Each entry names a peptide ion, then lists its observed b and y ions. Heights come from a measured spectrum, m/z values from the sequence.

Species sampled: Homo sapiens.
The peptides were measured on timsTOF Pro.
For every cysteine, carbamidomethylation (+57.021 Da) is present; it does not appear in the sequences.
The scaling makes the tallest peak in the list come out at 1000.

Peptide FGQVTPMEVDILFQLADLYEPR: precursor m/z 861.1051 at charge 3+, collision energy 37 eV
* [272.172] 437 <y2>
* [333.156] 441 <b3>
* [401.214] 365 <y3>
* [432.217] 437 <y7^2>
* [432.224] 313 <b4>
* [488.759] 491 <y8^2>
* [533.272] 1000 <b5>
* [564.278] 326 <y4>
* [630.325] 491 <b6>
* [677.362] 47 <y5>
* [682.864] 403 <y11^2>
* [761.365] 398 <b7>
* [792.389] 475 <y6>
* [863.426] 411 <y7>
* [890.408] 220 <b8>
* [976.495] 301 <y16^2>
* [976.510] 318 <y8>
* [989.476] 496 <b9>
* [1104.503] 365 <b10>
* [1104.568] 106 <y9>
* [1217.587] 267 <b11>
* [1251.637] 267 <y10>

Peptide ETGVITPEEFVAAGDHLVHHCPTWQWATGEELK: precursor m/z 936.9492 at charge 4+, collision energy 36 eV
* [231.098] 750 <b2>
* [288.119] 814 <b3>
* [387.187] 1000 <b4>
* [500.271] 729 <b5>
* [601.319] 721 <b6>
* [747.388] 807 <y7>
* [827.415] 322 <b8>
* [871.901] 586 <y14^2>
* [933.468] 464 <y8>
* [956.457] 343 <b9>
* [1046.507] 471 <y17^2>
* [1172.550] 679 <y19^2>
* [1236.579] 622 <y21^2>
* [1321.632] 421 <y23^2>
* [1395.166] 564 <y24^2>
* [1445.706] 279 <y12>
* [1572.735] 550 <y27^2>

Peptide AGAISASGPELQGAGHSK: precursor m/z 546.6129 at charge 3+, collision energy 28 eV
* [313.187] 440 <b4>
* [371.204] 79 <y3>
* [400.219] 313 <b5>
* [428.225] 522 <y4>
* [499.262] 357 <y5>
* [512.265] 344 <y10^2>
* [540.775] 429 <y11^2>
* [556.284] 1000 <y6>
* [558.288] 199 <b7>
* [584.291] 412 <y12^2>
* [619.810] 900 <y13^2>
* [663.326] 333 <y14^2>
* [684.342] 278 <y7>
* [719.868] 485 <y15^2>
* [797.426] 629 <y8>
* [841.405] 251 <b10>
* [926.469] 124 <y9>
* [954.489] 34 <b11>
* [1023.522] 141 <y10>
* [1080.543] 292 <y11>
* [1082.548] 333 <b12>
* [1167.575] 31 <y12>
* [1325.644] 175 <y14>

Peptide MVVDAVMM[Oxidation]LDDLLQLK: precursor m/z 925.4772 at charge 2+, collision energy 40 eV
* [330.185] 552 <b3>
* [388.255] 472 <y3>
* [445.212] 536 <b4>
* [501.340] 1000 <y4>
* [516.249] 936 <b5>
* [615.317] 640 <b6>
* [729.451] 944 <y6>
* [746.358] 232 <b7>
* [844.477] 272 <y7>
* [957.562] 408 <y8>
* [1006.477] 312 <b9>
* [1235.637] 480 <y10>

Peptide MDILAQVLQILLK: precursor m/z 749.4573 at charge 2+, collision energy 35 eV
* [260.197] 845 <y2>
* [360.159] 679 <b3>
* [473.243] 1000 <b4>
* [614.424] 417 <y5>
* [672.339] 571 <b6>
* [727.508] 560 <y6>
* [771.407] 619 <b7>
* [826.576] 571 <y7>
* [954.635] 857 <y8>
* [1025.672] 655 <y9>
* [1138.756] 524 <y10>

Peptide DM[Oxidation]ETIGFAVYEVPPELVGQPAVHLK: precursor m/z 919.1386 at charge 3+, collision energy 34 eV
* [392.112] 716 <b3>
* [493.160] 873 <b4>
* [606.244] 489 <b5>
* [663.265] 716 <b6>
* [692.901] 950 <y13^2>
* [792.473] 879 <y7>
* [810.334] 1000 <b7>
* [849.494] 730 <y8>
* [881.371] 525 <b8>
* [938.022] 759 <y17^2>
* [948.562] 177 <y9>
* [973.541] 163 <y18^2>
* [980.439] 347 <b9>
* [1075.586] 518 <y20^2>
* [1132.128] 894 <y21^2>
* [1287.742] 553 <y12>
* [1371.614] 298 <b12>
* [1384.795] 532 <y13>

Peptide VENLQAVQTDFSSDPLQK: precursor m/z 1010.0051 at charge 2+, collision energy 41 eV
* [343.161] 608 <b3>
* [456.245] 333 <b4>
* [485.308] 539 <y4>
* [584.304] 388 <b5>
* [600.335] 99 <y5>
* [655.341] 1000 <b6>
* [687.367] 282 <y6>
* [754.409] 238 <b7>
* [774.399] 194 <y7>
* [882.468] 135 <b8>
* [921.468] 348 <y8>
* [983.516] 165 <b9>
* [1036.495] 154 <y9>
* [1137.542] 201 <y10>
* [1245.611] 267 <b11>
* [1265.601] 469 <y11>
* [1332.643] 92 <b12>
* [1364.669] 161 <y12>
* [1435.706] 326 <y13>
* [1534.702] 81 <b14>
* [1563.765] 289 <y14>

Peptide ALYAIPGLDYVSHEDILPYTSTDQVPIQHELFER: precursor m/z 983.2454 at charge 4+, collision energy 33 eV
* [348.192] 1000 <b3>
* [419.229] 510 <b4>
* [479.741] 602 <y7^2>
* [532.313] 548 <b5>
* [629.366] 361 <b6>
* [686.387] 241 <b7>
* [693.357] 228 <y5>
* [849.926] 79 <y14^2>
* [900.450] 444 <y15^2>
* [935.983] 444 <b17^2>
* [958.474] 37 <y7>
* [984.509] 365 <b18^2>
* [1087.050] 498 <y18^2>
* [1116.565] 149 <b20^2>
* [1168.611] 170 <y9>

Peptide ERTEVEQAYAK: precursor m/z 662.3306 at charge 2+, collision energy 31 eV
* [218.150] 640 <y2>
* [381.213] 433 <y3>
* [452.250] 1000 <y4>
* [580.309] 593 <y5>
* [744.352] 553 <b6>
* [808.420] 473 <y7>
* [872.411] 493 <b7>
* [937.463] 373 <y8>
* [943.448] 800 <b8>
* [1106.511] 673 <b9>
* [1177.548] 67 <b10>

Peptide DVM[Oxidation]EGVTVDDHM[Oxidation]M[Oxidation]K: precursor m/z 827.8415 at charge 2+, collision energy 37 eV
* [362.138] 580 <b3>
* [441.184] 561 <y3>
* [491.181] 168 <b4>
* [548.202] 691 <b5>
* [578.242] 757 <y4>
* [647.271] 589 <b6>
* [693.269] 757 <y5>
* [748.318] 785 <b7>
* [808.296] 1000 <y6>
* [907.365] 93 <y7>
* [1008.412] 691 <y8>
* [1107.481] 757 <y9>
* [1164.502] 617 <y10>

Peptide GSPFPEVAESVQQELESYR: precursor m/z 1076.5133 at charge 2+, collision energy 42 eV
* [242.114] 366 <b3>
* [338.182] 1000 <y2>
* [389.182] 503 <b4>
* [425.214] 366 <y3>
* [554.257] 628 <y4>
* [615.277] 651 <b6>
* [714.346] 314 <b7>
* [785.383] 617 <b8>
* [914.425] 469 <b9>
* [924.442] 51 <y7>
* [1228.584] 286 <b12>
* [1438.681] 377 <y12>

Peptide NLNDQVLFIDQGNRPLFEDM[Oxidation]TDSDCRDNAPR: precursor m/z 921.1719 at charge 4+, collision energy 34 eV
* [228.134] 750 <b2>
* [457.204] 175 <b4>
* [457.252] 345 <y4>
* [572.279] 1000 <y5>
* [585.263] 230 <b5>
* [684.331] 635 <b6>
* [797.415] 315 <b7>
* [922.862] 100 <y15^2>
* [944.484] 235 <b8>
* [1172.595] 370 <b10>
* [1296.605] 290 <b22^2>
* [1397.635] 240 <b24^2>
* [1471.718] 115 <b13>

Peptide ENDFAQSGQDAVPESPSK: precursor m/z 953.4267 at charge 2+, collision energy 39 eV
* [418.230] 732 <y4>
* [577.225] 779 <b5>
* [644.325] 488 <y6>
* [929.457] 802 <y9>
* [977.396] 709 <b9>
* [1057.516] 209 <y10>
* [1114.537] 488 <y11>
* [1262.528] 1000 <b12>

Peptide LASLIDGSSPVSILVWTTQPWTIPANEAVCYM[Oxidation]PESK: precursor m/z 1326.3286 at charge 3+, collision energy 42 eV
* [460.240] 967 <y4>
* [607.276] 403 <y5>
* [613.356] 681 <b6>
* [756.329] 622 <y13^2>
* [757.409] 370 <b8>
* [770.339] 866 <y6>
* [844.441] 521 <b9>
* [863.395] 1000 <y15^2>
* [930.370] 538 <y7>
* [1004.961] 655 <y17^2>
* [1068.990] 975 <y18^2>
* [1170.038] 185 <y20^2>
* [1240.678] 900 <b13>
* [1353.762] 378 <b14>
* [1369.154] 311 <y23^2>